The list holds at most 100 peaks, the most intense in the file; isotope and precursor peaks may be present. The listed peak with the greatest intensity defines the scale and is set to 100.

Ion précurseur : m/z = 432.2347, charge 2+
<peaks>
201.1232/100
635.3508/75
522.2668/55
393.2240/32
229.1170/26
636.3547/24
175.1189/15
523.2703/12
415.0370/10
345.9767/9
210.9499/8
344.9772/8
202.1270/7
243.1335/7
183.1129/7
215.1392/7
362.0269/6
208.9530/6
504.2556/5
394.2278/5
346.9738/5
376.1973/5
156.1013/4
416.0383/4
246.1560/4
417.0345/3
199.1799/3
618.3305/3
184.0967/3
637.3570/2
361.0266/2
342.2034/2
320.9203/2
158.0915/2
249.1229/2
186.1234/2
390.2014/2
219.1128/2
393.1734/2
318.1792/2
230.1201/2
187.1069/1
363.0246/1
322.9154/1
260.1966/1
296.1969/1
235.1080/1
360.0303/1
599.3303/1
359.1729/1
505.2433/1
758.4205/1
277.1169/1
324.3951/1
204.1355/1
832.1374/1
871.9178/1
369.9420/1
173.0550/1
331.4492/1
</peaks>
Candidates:
1. DLLEFAR [high, 99%]
Calculated monoisotopic mass: 862.4549 Da
Error: -0.0 ppm
Explained intensity: 79%
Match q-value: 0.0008
Source protein: Uncharacterized phosphosugar isomerase aq_1546 (aq_1546, O67500)
Residues: 5-11
Organism: Aquifex aeolicus
Residues whose order the peaks leave open: D1-L2
Identified fragments:
y1-NH3+: 158.0915
y1+: 175.1189
a2+: 201.1232
a2+ 13C: 202.1270
internal LE-CO: 215.1392
internal FA: 219.1128
b2+: 229.1170
b2+ 13C: 230.1201
internal LE: 243.1335
y2+: 246.1560
internal EF-CO: 249.1229
internal EF: 277.1169
y5++: 318.1792
b3+: 342.2034
y3-NH3+: 376.1973
internal LEF: 390.2014
y3+: 393.2240
y3+ 13C: 394.2278
y4-H2O+: 504.2556
y4-NH3+: 505.2433
y4+: 522.2668
y4+ 13C: 523.2703
y5-NH3+: 618.3305
y5+: 635.3508
y5+ 13C: 636.3547
y5+ 13C2: 637.3570

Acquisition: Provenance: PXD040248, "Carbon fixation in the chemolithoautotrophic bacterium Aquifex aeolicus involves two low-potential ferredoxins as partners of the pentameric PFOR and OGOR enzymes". Sample: Aquifex aeolicus. Sample conditions: strain: VF5; material: cells; medium: SME mineral medium with thiosulfate under H2/CO2; time: late exponential phase; extract: total protein extract (5% SDS), S-Trap digestion. Cleaved with trypsin. Fragmentation by HCD; spectra measured on Q Exactive.